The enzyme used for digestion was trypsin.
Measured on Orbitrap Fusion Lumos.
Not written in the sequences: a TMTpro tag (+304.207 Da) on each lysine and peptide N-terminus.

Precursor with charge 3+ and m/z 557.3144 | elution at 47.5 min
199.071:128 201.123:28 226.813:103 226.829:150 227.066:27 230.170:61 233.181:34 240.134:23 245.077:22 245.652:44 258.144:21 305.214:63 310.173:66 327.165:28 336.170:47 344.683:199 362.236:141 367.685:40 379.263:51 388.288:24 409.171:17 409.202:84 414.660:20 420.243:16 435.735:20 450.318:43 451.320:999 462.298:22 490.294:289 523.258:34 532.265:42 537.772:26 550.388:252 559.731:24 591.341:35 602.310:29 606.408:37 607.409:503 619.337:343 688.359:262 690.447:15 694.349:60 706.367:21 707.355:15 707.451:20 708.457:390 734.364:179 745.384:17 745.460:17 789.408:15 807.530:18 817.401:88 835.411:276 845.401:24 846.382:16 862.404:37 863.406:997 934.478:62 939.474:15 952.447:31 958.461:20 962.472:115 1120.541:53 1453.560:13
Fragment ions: 451.320 -> y1; 863.406 -> b5; 607.409 -> y3; 708.457 -> y4; 619.337 -> b3; 490.294 -> b2; 835.411 -> a5; 550.388 -> y2; 734.364 -> b4; 362.236 -> b1; 962.472 -> b6; 305.214 -> tag ion; 934.478 -> a6; 1120.541 -> b8; 591.341 -> a3; 602.310 -> b3-NH3; 201.123 -> int VT; 227.066 -> int ES(+27.99)-H2O; 845.401 -> b5-H2O; 240.134 -> int VTG-H2O; 245.077 -> int ES(+27.99); 462.298 -> a2; 706.367 -> a4; 258.144 -> int VTG; 807.530 -> y5; 846.382 -> b5-NH3; 690.447 -> y4-H2O
Sequence: GQES(+27.99)EVTGVK (strong)
PTMs: formylation on S4
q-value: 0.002
Measured neutral mass: 1668.921 Da
Residues the ladder does not order: none